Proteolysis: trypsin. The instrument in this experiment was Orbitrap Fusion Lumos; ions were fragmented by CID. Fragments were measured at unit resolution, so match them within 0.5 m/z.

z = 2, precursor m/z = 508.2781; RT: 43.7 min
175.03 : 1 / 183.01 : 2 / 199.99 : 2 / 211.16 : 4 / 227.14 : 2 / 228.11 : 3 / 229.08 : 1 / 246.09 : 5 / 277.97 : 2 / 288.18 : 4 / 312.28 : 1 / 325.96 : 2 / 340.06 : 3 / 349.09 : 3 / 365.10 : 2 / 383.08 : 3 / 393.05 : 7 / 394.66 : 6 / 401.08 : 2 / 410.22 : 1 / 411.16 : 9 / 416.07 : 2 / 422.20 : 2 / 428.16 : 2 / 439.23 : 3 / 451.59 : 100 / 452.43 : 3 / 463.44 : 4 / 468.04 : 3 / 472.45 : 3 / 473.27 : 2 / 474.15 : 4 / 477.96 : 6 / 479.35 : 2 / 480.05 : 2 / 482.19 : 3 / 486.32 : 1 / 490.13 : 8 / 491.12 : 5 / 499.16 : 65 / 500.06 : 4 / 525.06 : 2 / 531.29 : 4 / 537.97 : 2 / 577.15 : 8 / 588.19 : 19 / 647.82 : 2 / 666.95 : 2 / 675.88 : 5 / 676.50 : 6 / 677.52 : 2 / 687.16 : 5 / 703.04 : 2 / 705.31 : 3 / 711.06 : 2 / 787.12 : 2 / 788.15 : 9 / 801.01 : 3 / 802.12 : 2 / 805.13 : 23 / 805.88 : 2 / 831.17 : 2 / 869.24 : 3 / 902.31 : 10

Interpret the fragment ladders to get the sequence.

The neutral mass of the precursor (m/z 508.2781, 2+) is 1014.542 Da.

y ions in order from the C-terminus, measured from water plus a proton (19.018):
y2 277.97: +258.95 = tentatively K/Q + M, order unknown
y3 349.09: +71.12 = A
y(n) 577.15: +228.06 = a gap of unknown composition
y(n) 805.13: +227.98 = a gap of unknown composition
y(n) 902.31: +97.18 = P
Difference between MH+ and the last y ion: 113.24 = L/I

Reading from the N-terminal end, the b series starts at a proton (1.007):
b2 211.16: +210.15 = tentatively L/I + P, order unknown
b3 340.06: +128.90 = E
b4 439.23: +99.17 = V
b(n) 869.24: +430.01 = a gap of unknown composition
Last b ion to MH+ minus water: 128.30 = K/Q

Joining the ladders at b 869.24 and y 277.97: 130.65 = M

Result: LPEV{228.06}AM(K/Q), incomplete where a mass is shown. L is written for L/I.

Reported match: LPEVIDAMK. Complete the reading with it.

228.06 Da is ID, whose residues add up to 228.111.
Calculated mass 1014.542 Da; observed 1014.542 Da.

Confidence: confident, 99%
Matched peaks:
m/z 277.97: y2
m/z 349.09: y3
m/z 577.15: y5
m/z 805.13: y7
m/z 902.31: y8
m/z 451.59: y8++
m/z 211.16: b2
m/z 340.06: b3
m/z 439.23: b4
m/z 869.24: b8
m/z 788.15: y7-NH3
m/z 411.16: a4
m/z 499.16: precursor-H2O++